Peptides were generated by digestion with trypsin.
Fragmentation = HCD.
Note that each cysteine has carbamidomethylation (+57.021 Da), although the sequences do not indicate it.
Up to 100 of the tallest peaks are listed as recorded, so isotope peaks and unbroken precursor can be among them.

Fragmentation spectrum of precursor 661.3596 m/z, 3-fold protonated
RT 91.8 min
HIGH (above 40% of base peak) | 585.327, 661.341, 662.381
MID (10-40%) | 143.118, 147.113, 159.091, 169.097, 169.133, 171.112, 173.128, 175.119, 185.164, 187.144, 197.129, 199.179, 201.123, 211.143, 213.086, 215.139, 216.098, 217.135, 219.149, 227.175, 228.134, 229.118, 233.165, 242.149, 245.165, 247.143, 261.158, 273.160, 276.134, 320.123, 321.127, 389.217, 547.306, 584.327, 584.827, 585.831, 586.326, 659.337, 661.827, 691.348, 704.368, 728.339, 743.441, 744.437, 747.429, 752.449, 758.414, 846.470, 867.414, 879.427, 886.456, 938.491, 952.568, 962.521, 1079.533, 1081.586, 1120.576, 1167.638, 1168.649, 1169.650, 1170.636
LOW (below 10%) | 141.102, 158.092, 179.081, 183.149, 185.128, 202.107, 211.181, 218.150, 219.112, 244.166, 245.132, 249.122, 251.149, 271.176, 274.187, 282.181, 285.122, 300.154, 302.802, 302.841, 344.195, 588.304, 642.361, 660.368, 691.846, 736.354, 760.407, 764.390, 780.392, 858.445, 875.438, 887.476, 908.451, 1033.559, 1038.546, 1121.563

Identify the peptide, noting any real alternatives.
1. AVGAFLFGVSASQSLTDIAK | 99%

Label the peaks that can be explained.
ion	m/z
a2	143.118
y1	147.113
b2	171.112
y2-NH3	201.123
y2	218.150
b3	228.134
y5	547.306
y7	747.429
y15-NH3^2+	760.407
y8-NH3	858.445
y9	962.521
y10	1033.559
y11	1120.576

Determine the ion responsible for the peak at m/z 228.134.
m/z 228.134, ion b3, the first 3 residues (AVG), charge 1+.

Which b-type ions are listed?
b2 and b3.

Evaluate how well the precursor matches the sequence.
Against the calculated m/z of 661.3580, the error is +2.5 ppm.